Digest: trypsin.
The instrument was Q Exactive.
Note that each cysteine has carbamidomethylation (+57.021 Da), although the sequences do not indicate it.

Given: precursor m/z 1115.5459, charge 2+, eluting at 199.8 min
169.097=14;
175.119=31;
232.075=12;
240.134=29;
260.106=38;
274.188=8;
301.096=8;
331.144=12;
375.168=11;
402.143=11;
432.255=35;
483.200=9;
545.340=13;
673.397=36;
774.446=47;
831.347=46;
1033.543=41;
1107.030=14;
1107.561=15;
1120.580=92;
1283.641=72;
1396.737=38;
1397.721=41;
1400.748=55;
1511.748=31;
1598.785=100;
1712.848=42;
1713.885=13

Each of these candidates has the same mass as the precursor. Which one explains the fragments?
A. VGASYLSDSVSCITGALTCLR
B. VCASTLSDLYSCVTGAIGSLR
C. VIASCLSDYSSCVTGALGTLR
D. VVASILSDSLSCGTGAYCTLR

Choice B, VCASTLSDLYSCVTGAIGSLR. Ion types: b and y; matched: 1 for A, 13 for B, 1 for C and 1 for D.

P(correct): 99%
Fragment annotation: 1598.785 (y15), 1120.580 (y11), 1283.641 (y12), 774.446 (y8), 1033.543 (y10), 1396.737 (y13), 260.106 (b2), 673.397 (y7), 432.255 (y4), 175.119 (y1), 1511.748 (y14), 1107.030 (parent-NH3++), 545.340 (y5), 331.144 (b3), 232.075 (internal-CA)